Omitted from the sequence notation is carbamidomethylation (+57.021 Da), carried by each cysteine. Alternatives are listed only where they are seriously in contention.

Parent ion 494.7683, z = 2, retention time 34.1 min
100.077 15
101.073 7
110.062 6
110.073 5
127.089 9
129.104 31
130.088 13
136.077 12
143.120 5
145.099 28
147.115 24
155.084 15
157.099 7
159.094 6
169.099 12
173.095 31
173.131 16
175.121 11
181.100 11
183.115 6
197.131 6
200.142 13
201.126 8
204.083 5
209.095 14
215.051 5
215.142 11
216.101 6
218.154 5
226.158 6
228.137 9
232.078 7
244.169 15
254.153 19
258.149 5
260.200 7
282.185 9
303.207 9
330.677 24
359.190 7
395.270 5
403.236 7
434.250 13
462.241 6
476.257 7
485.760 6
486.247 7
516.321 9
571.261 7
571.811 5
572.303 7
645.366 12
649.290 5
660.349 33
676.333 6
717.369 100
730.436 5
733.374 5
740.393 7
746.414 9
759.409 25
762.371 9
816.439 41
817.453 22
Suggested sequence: ATVGPEMGVK
Assignment confidence: 99%
Chemical formula: C42H73N11O14S
Calculated monoisotopic mass: 987.5059 Da
Precursor error: +16.3 ppm
Intensity explained: 55%
Observed mass: 987.522 Da
Peak assignments: y1-18 at 129.104, y1-17 at 130.088, a2 at 145.099, y1 at 147.115, b2-18 at 155.084, internal-VG at 157.099, b2 at 173.095, internal-TV-28 at 173.131, internal-TV-18 at 183.115, internal-TV at 201.126, a3 at 244.169, b3-18 at 254.153, internal-TVG at 258.149, y3 at 303.207, y6^2+ at 330.677, y7^2+ at 359.190, y4 at 434.250, p-18^2+ at 485.760, y6 at 660.349, y7 at 717.369, y8 at 816.439

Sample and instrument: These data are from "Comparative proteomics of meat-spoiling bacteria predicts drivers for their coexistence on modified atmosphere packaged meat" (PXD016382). The sample: material: bacterial cells; medium: meat simulation medium; time: exponential growth phase. The peptides result from digestion with trypsin. The instrument in this experiment was Q Exactive HF-X; ions were fragmented by HCD.